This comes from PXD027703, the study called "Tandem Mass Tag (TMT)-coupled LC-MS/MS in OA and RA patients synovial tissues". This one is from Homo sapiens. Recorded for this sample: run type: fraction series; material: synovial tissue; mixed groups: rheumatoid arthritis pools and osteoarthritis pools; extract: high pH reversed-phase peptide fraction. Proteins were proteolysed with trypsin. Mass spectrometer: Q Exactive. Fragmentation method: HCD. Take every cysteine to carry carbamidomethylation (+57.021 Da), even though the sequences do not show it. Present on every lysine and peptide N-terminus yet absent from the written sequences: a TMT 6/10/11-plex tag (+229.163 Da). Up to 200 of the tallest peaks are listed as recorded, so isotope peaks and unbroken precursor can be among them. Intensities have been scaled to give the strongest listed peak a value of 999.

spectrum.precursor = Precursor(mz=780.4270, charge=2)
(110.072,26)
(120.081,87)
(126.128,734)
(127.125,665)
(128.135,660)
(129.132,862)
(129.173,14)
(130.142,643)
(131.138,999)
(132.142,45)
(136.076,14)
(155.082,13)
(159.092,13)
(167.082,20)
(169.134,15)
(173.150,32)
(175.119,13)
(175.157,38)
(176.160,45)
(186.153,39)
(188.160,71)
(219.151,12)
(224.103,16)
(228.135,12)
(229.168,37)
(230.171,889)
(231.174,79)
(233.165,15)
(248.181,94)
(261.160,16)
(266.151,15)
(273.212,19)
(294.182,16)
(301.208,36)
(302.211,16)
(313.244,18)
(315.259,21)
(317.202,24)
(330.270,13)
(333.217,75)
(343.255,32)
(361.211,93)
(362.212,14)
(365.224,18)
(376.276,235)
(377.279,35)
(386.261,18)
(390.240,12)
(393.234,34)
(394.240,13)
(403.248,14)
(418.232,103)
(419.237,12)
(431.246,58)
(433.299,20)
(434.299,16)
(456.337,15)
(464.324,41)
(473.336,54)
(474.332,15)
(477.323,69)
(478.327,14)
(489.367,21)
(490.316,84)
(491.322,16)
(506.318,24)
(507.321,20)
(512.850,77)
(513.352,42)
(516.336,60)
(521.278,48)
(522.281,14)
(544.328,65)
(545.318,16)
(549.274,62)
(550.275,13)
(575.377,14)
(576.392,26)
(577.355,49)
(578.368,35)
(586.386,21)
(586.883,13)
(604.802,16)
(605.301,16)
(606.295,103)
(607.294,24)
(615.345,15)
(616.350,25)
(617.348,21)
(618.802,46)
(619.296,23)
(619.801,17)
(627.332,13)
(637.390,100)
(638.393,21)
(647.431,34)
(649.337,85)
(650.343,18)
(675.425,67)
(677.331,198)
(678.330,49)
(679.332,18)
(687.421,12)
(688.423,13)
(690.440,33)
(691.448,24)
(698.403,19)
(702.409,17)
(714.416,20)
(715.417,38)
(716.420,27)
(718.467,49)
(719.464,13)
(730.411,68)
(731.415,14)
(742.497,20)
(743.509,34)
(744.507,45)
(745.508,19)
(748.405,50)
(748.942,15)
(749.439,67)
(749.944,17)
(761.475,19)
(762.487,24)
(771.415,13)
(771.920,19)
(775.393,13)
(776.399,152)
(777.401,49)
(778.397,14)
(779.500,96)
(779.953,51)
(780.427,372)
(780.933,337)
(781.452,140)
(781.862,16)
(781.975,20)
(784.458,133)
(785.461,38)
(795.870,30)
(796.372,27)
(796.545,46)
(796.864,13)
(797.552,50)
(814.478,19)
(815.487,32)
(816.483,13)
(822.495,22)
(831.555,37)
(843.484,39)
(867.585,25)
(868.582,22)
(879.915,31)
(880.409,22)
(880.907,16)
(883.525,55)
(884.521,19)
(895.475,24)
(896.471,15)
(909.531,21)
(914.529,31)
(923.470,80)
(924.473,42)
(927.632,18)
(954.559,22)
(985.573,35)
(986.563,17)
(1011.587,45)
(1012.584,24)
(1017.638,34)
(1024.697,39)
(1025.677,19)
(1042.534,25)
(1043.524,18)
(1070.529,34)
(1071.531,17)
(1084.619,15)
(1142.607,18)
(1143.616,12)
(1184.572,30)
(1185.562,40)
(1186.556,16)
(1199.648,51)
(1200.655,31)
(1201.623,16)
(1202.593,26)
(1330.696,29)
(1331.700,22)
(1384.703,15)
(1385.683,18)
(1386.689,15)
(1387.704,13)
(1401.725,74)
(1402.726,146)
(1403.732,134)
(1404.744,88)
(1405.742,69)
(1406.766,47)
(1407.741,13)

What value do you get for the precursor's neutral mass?
1558.839 Da [(m/z − 1.00728) × 2].

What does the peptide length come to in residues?
10 residues.

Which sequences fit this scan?
MGMGAVFFNK [high]

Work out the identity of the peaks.
376.28 [y1] | 490.32 [y2] | 637.39 [y3] | 784.46 [y4] | 883.53 [y5] | 954.56 [y6] | 1011.59 [y7] | 1199.65 [y9] | 361.21 [b1] | 418.23 [b2] | 549.27 [b3] | 606.30 [b4] | 677.33 [b5] | 776.40 [b6] | 923.47 [b7] | 1070.53 [b8] | 1184.57 [b9] | 333.22 [a1] | 390.24 [a2] | 521.28 [a3] | 649.34 [a5] | 748.41 [a6] | 895.48 [a7] | 771.42 [precursor-H2O^2] | 771.92 [precursor-NH3^2] | 780.43 [precursor^2] | 228.14 [internal GAV] | 120.08 [imm F] | 230.17 [tag ion] | 126.13 [reporter ion] | 127.13 [reporter ion] | 128.14 [reporter ion] | 129.13 [reporter ion] | 130.14 [reporter ion] | 131.14 [reporter ion] | 132.14 [reporter ion+i] | 231.17 [tag ion+i] | 362.21 [b1+i] | 377.28 [y1+i] | 419.24 [b2+i] | 491.32 [y2+i] | 522.28 [a3+i] | 550.28 [b3+i] | 607.29 [b4+i] | 638.39 [y3+i] | 650.34 [a5+i] | 678.33 [b5+i] | 679.33 [b5+2i] | 777.40 [b6+i] | 780.93 [precursor^2+i] | 785.46 [y4+i] | 884.52 [y5+i] | 896.47 [a7+i] | 924.47 [b7+i] | 1012.58 [y7+i] | 1071.53 [b8+i] | 1200.66 [y9+i]
Another precursor seems to contribute: SNIWLAAVTK, 2+, precursor 780.98. Ions: 431.25 [b2] | 477.32 [y2] | 544.33 [b3] | 576.39 [y3] | 647.43 [y4] | 718.47 [y5] | 730.41 [b4] | 831.56 [y6] | 914.53 [b6] | 985.57 [b7]